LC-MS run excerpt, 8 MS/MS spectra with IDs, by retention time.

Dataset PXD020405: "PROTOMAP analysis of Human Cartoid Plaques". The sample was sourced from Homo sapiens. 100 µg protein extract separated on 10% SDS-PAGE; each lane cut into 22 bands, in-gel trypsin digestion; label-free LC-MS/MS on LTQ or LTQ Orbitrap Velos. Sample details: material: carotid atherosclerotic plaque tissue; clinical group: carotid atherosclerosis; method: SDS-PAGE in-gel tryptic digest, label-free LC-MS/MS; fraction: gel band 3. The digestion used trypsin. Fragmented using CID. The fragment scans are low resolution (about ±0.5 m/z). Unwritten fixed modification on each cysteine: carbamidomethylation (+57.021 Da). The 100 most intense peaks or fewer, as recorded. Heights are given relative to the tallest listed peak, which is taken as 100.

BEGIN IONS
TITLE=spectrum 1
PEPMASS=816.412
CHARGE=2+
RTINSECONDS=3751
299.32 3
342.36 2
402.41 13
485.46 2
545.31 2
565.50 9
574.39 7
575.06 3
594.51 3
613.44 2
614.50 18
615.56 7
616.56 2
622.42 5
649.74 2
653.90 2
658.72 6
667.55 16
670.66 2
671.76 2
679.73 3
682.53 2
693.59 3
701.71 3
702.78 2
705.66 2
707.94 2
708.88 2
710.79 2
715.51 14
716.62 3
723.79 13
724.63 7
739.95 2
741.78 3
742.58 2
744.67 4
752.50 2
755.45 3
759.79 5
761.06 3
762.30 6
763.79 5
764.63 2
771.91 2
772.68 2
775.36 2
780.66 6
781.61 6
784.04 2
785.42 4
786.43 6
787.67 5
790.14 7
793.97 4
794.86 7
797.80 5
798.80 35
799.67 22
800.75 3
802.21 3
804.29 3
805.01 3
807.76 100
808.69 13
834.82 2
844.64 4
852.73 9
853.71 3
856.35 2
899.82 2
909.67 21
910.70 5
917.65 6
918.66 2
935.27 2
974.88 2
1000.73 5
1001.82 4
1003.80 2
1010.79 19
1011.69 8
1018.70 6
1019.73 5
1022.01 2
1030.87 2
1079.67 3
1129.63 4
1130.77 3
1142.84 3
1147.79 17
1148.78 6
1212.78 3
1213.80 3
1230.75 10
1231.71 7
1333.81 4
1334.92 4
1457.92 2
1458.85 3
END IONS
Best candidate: NALWHTGHTPDQVR (prob. 90%)
Calculated mass: 1630.7964 Da
Peaks accounted for:
y3 402.41
y5 614.50
y6 715.51
y7 852.73
y8 909.67
y9 1010.79
y10 1147.79
y11 1333.81
y11++ 667.55
b3 299.32
b4 485.46
b5 622.42
b7 780.66
b8 917.65
b9 1018.70
b11 1230.75
b13 1457.92
y10-H2O++ 565.50
b9-H2O 1000.73
b11-H2O 1212.78
b11-NH3 1213.80
a5 594.51
precursor-H2O++ 807.76
y5 M+1 615.56
y6 M+1 716.62
y7 M+1 853.71
y8 M+1 910.70
b8 M+1 918.66
b9-H2O M+1 1001.82
y9 M+1 1011.69
b9 M+1 1019.73
y10 M+1 1148.78
b11 M+1 1231.71
y11 M+1 1334.92

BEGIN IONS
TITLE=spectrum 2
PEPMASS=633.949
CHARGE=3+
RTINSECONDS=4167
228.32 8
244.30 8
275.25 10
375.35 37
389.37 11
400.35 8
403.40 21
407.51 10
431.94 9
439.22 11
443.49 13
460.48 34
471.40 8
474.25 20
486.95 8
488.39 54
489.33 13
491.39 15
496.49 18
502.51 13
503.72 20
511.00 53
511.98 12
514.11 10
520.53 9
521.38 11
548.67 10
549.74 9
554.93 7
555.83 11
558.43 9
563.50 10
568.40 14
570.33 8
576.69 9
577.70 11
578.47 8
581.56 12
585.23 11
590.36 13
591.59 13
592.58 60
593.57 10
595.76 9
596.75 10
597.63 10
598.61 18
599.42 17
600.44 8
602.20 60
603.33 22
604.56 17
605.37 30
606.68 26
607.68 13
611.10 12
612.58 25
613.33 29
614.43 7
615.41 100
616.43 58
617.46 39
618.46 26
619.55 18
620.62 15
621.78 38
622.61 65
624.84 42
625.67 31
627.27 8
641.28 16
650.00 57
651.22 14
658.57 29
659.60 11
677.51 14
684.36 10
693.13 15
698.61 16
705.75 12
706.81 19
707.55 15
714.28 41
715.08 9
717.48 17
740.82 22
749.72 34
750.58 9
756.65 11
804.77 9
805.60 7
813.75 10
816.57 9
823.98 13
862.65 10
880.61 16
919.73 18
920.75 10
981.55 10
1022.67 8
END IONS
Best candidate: GGCQAQDYTGGM[Oxidation]GIVNGAK (prob. 99%)
Calculated mass: 1898.8251 Da
Peaks accounted for:
y4 389.37
y5 488.39
y7 658.57
y9 862.65
y9++ 431.94
y10 919.73
y10++ 460.48
y11++ 511.00
y12++ 592.58
y13++ 650.00
y14++ 714.28
y15++ 749.72
b5 474.25
b6 602.20
b7 717.48
b9 981.55
b9++ 491.39
b12++ 621.78
b15++ 756.65
y5-NH3 471.40
y3 or b3 275.25
b4 or y8++ 403.40
y16++ or b16++ 813.75
y5 M+1 489.33
b6 M+1 603.33
y7 M+1 659.60
y10 M+1 920.75

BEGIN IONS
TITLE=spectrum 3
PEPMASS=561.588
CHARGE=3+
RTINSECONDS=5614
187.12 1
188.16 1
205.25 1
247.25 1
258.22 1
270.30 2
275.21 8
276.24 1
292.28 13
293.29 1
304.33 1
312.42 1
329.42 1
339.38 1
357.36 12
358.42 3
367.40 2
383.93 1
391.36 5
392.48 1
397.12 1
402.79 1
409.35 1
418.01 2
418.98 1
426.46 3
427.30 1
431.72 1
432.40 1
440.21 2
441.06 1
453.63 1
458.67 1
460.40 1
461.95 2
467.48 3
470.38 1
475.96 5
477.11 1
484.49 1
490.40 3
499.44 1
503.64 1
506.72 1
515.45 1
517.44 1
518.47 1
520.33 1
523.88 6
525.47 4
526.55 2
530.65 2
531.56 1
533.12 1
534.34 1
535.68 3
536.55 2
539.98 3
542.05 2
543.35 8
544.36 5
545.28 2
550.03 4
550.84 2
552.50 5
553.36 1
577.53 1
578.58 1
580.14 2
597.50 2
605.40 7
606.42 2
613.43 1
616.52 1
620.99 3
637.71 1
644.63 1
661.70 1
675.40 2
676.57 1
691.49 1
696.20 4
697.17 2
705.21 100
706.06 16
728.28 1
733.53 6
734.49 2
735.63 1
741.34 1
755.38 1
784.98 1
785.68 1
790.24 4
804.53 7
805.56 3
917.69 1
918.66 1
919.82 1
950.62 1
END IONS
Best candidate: NCPAHWLAQDWER (prob. 99%)
Calculated mass: 1681.7420 Da
Peaks accounted for:
y3 490.40
y4 605.40
y5 733.53
y6 804.53
y8++ 552.50
y9++ 620.99
y11++ 705.21
b2 275.21
b8++ 475.96
b9++ 539.98
y8-H2O++ 543.35
y4 M+1 606.42
y5 M+1 734.49
y6 M+1 805.56

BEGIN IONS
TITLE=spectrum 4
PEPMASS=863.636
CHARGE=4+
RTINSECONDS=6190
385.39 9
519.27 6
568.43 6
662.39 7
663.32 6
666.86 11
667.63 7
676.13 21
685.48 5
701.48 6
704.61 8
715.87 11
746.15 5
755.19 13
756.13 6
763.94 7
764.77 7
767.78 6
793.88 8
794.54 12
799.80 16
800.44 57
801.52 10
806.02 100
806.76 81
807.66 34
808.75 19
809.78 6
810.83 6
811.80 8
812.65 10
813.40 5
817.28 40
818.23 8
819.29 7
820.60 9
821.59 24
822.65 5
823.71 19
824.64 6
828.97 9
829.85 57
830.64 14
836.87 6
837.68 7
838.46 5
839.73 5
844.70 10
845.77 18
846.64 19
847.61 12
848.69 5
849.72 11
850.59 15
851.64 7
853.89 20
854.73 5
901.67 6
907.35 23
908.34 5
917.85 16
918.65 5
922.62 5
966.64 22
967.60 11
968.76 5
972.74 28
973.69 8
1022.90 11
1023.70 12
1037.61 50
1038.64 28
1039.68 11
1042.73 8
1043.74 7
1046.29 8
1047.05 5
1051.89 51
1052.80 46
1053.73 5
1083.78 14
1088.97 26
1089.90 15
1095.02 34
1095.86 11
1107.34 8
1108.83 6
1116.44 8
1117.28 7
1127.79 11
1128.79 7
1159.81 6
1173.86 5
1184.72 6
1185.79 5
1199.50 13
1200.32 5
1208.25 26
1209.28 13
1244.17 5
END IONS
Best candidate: AVQCQHLEAPSEGTMDCVHPLTAFAYGSSCK (prob. 90%)
Calculated mass: 3450.5101 Da
Peaks accounted for:
y15++ 849.72
y16++ 907.35
y17++ 972.74
y18++ 1022.90
y22++ 1208.25
y22+++ 806.02
y23+++ 829.85
y30+++ 1127.79
b9 1037.61
b12++ 676.13
b13++ 704.61
b15++ 820.60
b22+++ 821.59
b14++ or y7-NH3 755.19
y19++ or y28+++ 1051.89
b9 M+1 1038.64

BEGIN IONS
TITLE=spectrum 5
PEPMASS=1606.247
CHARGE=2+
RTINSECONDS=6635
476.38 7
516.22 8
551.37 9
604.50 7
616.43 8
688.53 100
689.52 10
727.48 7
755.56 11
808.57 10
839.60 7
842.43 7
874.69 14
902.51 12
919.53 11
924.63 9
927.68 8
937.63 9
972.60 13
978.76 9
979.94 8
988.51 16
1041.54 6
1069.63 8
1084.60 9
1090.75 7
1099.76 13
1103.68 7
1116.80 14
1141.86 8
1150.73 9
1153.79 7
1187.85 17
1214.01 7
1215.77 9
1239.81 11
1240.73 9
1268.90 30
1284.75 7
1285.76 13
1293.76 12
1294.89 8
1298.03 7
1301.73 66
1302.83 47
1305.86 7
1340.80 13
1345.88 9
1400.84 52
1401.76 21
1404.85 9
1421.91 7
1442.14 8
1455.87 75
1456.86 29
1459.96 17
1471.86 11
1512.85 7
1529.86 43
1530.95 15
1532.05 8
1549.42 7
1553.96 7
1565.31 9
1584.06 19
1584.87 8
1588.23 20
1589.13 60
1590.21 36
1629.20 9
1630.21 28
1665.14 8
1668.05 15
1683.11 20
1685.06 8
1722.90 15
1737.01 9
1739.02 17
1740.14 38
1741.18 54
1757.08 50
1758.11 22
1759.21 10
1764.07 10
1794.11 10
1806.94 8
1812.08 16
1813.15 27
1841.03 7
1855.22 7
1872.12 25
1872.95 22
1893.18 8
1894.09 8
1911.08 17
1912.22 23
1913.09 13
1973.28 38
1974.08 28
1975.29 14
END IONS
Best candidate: [Gln->pyro-Glu]-QKQEEESLGQVTDQVEVNAQNSVPDEEAK (prob. 99%)
Calculated mass: 3210.4800 Da
Peaks accounted for:
y4 476.38
y6 688.53
y8 874.69
y9 988.51
y10 1116.80
y11 1187.85
y12 1301.73
y13 1400.84
y14 1529.86
y15 1629.20
y16 1757.08
y17 1872.12
y18 1973.28
y24++ 1293.76
b6 755.56
b7 842.43
b11 1239.81
b12 1340.80
b13 1455.87
b14 1584.06
b15 1683.11
b16 1812.08
b17 1911.08
y10-NH3 1099.76
y14-NH3 1512.85
y16-H2O 1739.02
y17-NH3 1855.22
b8-H2O 937.63
b15-H2O 1665.14
b16-H2O 1794.11
b17-H2O 1893.18
a6 727.48
a8 927.68
y6 M+1 689.52
b11 M+1 1240.73
y12 M+1 1302.83
y13 M+1 1401.76
b13 M+1 1456.86
y14 M+1 1530.95
b14 M+1 1584.87
y16 M+1 1758.11
y17 M+1 1872.95
b17 M+1 1912.22
y18 M+1 1974.08

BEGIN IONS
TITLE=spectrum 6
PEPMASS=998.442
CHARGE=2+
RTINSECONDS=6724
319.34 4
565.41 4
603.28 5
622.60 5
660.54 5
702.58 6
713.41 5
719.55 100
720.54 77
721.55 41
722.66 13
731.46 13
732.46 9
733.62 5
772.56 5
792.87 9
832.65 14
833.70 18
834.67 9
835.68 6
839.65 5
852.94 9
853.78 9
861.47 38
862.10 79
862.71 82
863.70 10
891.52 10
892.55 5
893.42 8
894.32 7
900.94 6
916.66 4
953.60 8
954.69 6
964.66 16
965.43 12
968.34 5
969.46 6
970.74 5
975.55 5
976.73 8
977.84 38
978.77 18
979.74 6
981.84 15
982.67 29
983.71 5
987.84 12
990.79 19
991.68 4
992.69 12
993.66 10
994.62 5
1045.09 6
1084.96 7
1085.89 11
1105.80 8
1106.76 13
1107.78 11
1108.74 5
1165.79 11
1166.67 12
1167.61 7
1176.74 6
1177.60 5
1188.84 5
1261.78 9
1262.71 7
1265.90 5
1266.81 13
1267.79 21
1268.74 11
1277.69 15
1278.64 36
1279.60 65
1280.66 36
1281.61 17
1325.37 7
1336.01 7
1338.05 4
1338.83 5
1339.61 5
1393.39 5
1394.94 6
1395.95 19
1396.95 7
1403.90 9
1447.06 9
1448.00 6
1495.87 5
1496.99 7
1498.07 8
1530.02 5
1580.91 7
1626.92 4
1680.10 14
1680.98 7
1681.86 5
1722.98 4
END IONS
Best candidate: CDPETGACLCLPGFVGSR (prob. 90%)
Calculated mass: 1994.8649 Da
Peaks accounted for:
y3 319.34
y5 565.41
y6 622.60
y7 719.55
y8 832.65
y9 992.69
y10 1105.80
y11 1265.90
b5 603.28
b7 731.46
b8 891.52
b11 1277.69
y7-NH3 702.58
y9-NH3 975.55
b7-H2O 713.41
b8 M+1 892.55
y9 M+1 993.66

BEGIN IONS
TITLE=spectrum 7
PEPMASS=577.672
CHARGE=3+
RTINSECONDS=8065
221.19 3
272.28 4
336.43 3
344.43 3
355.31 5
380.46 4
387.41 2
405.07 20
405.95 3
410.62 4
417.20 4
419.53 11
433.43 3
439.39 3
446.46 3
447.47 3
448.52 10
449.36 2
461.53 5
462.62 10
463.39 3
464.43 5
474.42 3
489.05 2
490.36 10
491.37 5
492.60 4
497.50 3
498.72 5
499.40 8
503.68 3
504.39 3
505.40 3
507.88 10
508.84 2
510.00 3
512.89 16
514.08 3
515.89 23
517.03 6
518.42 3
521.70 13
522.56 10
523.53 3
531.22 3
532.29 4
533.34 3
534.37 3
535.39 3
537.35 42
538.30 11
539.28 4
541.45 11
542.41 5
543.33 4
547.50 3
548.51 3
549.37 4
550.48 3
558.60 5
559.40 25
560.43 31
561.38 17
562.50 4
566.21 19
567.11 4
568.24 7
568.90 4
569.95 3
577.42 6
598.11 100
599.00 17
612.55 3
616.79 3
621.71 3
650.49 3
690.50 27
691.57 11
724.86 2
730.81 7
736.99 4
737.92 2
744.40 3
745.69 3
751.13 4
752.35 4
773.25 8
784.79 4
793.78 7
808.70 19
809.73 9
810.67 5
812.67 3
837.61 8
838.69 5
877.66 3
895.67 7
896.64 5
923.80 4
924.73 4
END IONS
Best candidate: VSPPGVLCLPVLNIPR (prob. 99%)
Calculated mass: 1729.9913 Da
Peaks accounted for:
y7 808.70
y9++ 541.45
y10++ 598.11
y14++ 773.25
b6 537.35
b7 650.49
b9++ 462.62
b11++ 560.43
b6 M+1 538.30
y7 M+1 809.73

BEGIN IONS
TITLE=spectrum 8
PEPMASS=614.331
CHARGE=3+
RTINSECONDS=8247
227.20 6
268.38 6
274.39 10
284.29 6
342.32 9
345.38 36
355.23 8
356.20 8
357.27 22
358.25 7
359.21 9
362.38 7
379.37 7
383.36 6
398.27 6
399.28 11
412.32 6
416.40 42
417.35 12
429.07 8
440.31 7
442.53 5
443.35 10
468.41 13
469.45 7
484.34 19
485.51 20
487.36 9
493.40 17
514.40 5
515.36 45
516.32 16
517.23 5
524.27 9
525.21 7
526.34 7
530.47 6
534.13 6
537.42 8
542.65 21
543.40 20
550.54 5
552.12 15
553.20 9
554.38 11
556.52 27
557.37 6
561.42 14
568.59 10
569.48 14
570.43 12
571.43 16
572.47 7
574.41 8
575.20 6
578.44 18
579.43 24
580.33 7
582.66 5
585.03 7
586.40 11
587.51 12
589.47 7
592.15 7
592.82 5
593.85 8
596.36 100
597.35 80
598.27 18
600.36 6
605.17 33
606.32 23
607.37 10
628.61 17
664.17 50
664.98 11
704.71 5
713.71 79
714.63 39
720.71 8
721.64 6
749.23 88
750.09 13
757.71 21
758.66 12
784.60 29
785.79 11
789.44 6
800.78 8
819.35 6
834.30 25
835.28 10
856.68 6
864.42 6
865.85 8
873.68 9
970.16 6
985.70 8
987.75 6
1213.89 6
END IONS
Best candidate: VM[Oxidation]ACEPPALVELVAAVR (prob. 90%)
Calculated mass: 1839.9587 Da
Peaks accounted for:
y2 274.39
y3 345.38
y4 416.40
y5 515.36
y6 628.61
y7 757.71
y7++ 379.37
y8 856.68
y8++ 429.07
y9++ 485.51
y11++ 569.48
b9 985.70
b9++ 493.40
b11 1213.89
b12++ 664.17
b13++ 713.71
b14++ 749.23
b15++ 784.60
b16++ 834.30
y4-NH3 399.28
b9-H2O++ 484.34
y4 M+1 417.35
y5 M+1 516.32
y7 M+1 758.66